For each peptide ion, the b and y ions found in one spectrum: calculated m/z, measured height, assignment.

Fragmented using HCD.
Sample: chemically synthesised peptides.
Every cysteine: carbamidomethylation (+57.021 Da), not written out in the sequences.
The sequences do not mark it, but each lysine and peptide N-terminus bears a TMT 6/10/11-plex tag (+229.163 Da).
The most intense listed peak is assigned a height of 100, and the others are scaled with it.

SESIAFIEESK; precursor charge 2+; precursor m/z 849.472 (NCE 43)
317.202 32 b1
376.276 27 y1
446.245 63 b2
463.308 37 y2
533.277 100 b3
592.350 18 y3
646.361 59 b4
717.398 81 b5
721.393 20 y4
834.477 13 y5
864.466 39 b6
977.551 8 b7
981.545 10 y6
1052.583 9 y7
1106.593 6 b8
1165.667 3 y8
1235.636 3 b9

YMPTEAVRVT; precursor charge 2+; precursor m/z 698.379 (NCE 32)
219.134 5 y2
375.235 6 y3
393.234 60 b1
524.274 57 b2
545.341 31 y5
589.315 100 b8++
638.850 40 b9++
674.383 4 y6
722.374 7 b4
851.417 24 b5
872.484 53 y8
922.454 26 b6
1003.524 28 y9
1021.523 6 b7

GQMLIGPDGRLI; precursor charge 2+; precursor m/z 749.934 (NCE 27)
132.102 1 y1
245.186 3 y2
287.192 4 b1
415.250 6 b2
458.309 100 y4
546.291 8 b3
627.845 30 b10++
659.375 20 b4
670.388 14 y6
684.387 21 b11++
727.410 25 y7
772.459 36 b5
829.480 9 b6
840.494 11 y8
953.578 5 y9
1041.560 64 b8
1084.618 5 y10
1098.582 2 b9
1212.677 2 y11

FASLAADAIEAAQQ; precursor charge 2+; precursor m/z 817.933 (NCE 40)
147.076 25 y1
275.135 8 y2
346.172 2 y3
377.239 24 b1
448.276 27 b2
535.308 47 b3
648.392 84 b4
719.429 66 b5
790.466 22 b6
905.493 100 b7
976.530 70 b8
1089.614 8 b9
1218.657 7 b10
1289.694 2 b11

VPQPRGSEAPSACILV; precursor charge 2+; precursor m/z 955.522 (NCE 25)
231.170 7 y2
329.239 94 b1
344.254 1 y3
504.285 2 y4
540.804 3 b8++
554.350 5 b3
576.322 3 b9++
624.849 1 b10++
668.365 2 b11++
703.883 5 b12++
759.407 6 y7
783.898 51 b13++
791.406 14 y15++
830.444 3 y8
840.440 96 b14++
896.982 100 b15++
1080.600 4 b8
1151.637 6 b9
1356.694 2 y13
1406.759 2 b12
1581.805 20 y15

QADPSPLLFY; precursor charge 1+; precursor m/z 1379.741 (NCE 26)
358.229 6 b1
429.266 7 b2
544.293 100 b3
641.346 3 b4
652.370 6 y5
728.378 27 b5
836.455 12 y7
938.514 21 b7
951.482 2 y8
1022.519 1 y9
1051.599 39 b8
1198.667 39 b9

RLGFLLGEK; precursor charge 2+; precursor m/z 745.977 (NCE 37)
376.276 100 y1
386.271 62 b1
493.821 3 b7++
499.355 7 b2
505.318 15 y2
556.377 6 b3
558.342 8 b8++
562.340 64 y3
675.424 42 y4
703.445 10 b4
788.508 32 y5
816.529 10 b5
929.613 11 b6
935.576 8 y6
986.635 7 b7
992.598 21 y7
1105.682 40 y8
1115.677 30 b8

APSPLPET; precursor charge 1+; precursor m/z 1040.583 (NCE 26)
301.207 22 b1
346.161 20 y3
398.260 3 b2
485.292 31 b3
556.298 16 y5
643.330 3 y6
695.429 100 b5
740.383 65 y7
792.482 1 b6
921.524 25 b7

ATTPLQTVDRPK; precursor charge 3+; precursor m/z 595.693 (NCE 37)
237.168 7 y2++
301.207 22 b1
315.218 100 y3++
372.732 3 y4++
376.276 17 y1
402.255 17 b2
422.266 4 y5++
472.790 5 y6++
473.328 71 y2
503.303 61 b3
536.819 5 y7++
593.361 2 y8++
629.430 16 y3
641.888 53 y9++
656.875 18 b10++
692.411 17 y10++
705.401 3 b11++
713.440 31 b5
742.935 23 y11++
744.457 4 y4
841.498 10 b6
843.525 5 y5
942.546 6 b7
944.573 8 y6
1041.614 1 b8
1072.631 5 y7
1156.641 14 b9
1185.715 3 y8
1282.768 16 y9
1383.816 1 y10